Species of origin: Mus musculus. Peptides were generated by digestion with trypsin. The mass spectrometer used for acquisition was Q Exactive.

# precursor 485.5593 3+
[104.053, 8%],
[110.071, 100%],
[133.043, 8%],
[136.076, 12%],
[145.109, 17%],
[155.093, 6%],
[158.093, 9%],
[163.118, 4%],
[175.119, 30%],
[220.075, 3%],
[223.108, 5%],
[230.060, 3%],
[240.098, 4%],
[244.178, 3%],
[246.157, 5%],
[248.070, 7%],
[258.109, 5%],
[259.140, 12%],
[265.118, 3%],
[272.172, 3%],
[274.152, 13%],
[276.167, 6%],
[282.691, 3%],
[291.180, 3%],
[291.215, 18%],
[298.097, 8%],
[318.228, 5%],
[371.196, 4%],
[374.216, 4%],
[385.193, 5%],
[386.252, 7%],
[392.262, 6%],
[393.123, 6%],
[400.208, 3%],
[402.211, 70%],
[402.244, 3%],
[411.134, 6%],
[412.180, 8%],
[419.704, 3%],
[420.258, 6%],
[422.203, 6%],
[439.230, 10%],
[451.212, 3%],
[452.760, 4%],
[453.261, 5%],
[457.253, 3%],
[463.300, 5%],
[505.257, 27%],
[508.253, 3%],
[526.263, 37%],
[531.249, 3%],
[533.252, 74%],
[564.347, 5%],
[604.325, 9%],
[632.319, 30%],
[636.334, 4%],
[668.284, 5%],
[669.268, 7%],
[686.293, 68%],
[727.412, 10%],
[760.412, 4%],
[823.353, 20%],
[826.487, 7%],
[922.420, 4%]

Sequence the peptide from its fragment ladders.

The precursor's neutral mass is 1453.656 Da, given m/z 485.5593 and charge 3+.

y series read C-terminus first; origin at water plus a proton (19.018):
y1 175.119: +156.101 = R
y2 276.167: +101.048 = T
y3 439.230: +163.063 = Y
y4 526.263: +87.033 = S
y5 686.293: +160.030 = C(+57.02)
y6 823.353: +137.060 = H
y7 922.420: +99.067 = V
Mass difference, last y ion to MH+: 532.24 = an unread stretch

b series | from N-terminus | start H+ (1.007):
b1 274.152: +273.145 = E with the terminal +144.10
b2 402.211: +128.059 = Q
b3 533.252: +131.041 = M
b4 632.319: +99.067 = V

The matched sequence, [iTRAQ4plex]-EQMVHC[Carbamidomethyl]SYTR, has a theoretical mass of 1453.656 Da.

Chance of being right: 99%
Fragment matches:
m/z 175.119: y1
m/z 276.167: y2
m/z 439.230: y3
m/z 526.263: y4
m/z 686.293: y5
m/z 823.353: y6
m/z 412.180: y6^2
m/z 922.420: y7
m/z 274.152: b1
m/z 402.211: b2
m/z 533.252: b3
m/z 632.319: b4
m/z 385.193: b5^2
m/z 158.093: y1-NH3
m/z 259.140: y2-NH3
m/z 422.203: y3-NH3
m/z 508.253: y4-H2O
m/z 668.284: y5-H2O
m/z 669.268: y5-NH3
m/z 246.157: a1
m/z 374.216: a2
m/z 505.257: a3
m/z 604.325: a4
m/z 220.075: internal C[Carbamidomethyl]S-CO
m/z 230.060: internal C[Carbamidomethyl]S-H2O
m/z 248.070: internal C[Carbamidomethyl]S
m/z 265.118: internal YT
m/z 298.097: internal HC[Carbamidomethyl]
m/z 393.123: internal C[Carbamidomethyl]SY-H2O
m/z 411.134: internal C[Carbamidomethyl]SY
m/z 104.053: imm(M)
m/z 110.071: imm(H)
m/z 133.043: imm(C(cam))
m/z 136.076: imm(Y)
m/z 145.109: cleaved tag